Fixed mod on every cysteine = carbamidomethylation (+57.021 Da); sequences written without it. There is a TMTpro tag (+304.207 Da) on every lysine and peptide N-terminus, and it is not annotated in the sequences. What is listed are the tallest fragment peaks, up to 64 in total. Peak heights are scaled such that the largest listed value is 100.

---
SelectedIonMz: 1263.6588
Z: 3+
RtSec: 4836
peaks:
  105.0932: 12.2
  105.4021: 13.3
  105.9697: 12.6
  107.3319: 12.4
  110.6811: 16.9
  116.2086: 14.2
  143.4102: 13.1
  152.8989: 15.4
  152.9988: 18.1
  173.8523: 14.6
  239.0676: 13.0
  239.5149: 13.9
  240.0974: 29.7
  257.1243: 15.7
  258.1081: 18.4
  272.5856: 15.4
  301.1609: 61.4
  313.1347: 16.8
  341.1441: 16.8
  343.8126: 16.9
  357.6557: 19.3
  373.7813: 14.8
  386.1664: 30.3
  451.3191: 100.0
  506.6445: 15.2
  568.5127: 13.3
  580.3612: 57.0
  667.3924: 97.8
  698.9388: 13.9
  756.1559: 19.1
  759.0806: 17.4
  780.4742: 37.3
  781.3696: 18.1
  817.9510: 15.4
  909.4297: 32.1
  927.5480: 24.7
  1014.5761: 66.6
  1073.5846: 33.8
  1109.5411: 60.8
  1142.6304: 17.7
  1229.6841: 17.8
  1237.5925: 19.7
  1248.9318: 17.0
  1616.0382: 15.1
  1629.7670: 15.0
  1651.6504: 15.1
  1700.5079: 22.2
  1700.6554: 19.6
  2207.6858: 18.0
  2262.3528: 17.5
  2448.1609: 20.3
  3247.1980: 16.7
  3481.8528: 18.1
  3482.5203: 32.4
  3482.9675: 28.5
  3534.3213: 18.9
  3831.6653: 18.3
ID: SEEMQTVQQEQLLQETQALQQSFLSEK
Reliability: 90%
Modified residues: only the fixed ones | Molecular formula: C150[13C]14H268N38[15N]4O57S | Precursor mass error: +2.9 ppm | Matched intensity: 40% | Backbone bonds with an ion: 11 of 26 | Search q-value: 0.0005 | Protein match: Plectin (PLEC, Q15149) | Location: 2610-2636 | Organism: Homo sapiens | Precursor neutral mass: 3787.955 Da | Stretches of unproven order: S1-M4, T6-V7, Q9-Q20
Fragment annotation: 451.32: y_1 | 667.39: y_3 | 1014.58: y_6 | 1109.54: b_7 | 580.36: y_2 | 780.47: y_4 | 909.43: b_5 | 386.17: internal QQE | 927.55: y_5 | 1237.59: b_8 | 781.37: b_4 | 1142.63: y_7

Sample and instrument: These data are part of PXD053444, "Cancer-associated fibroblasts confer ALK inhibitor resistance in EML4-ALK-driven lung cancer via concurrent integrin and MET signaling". The biological source of the sample is Homo sapiens. Sample details: run type: fraction series; extract: whole proteome (no phospho-enrichment); tmt channels: vehicle (DMSO) or ALK inhibitor (AL1), monoculture or coculture with fibroblasts, 4 replicates each; fraction: 11. The proteins underwent trypsin digestion. Instrument: Q Exactive, HCD.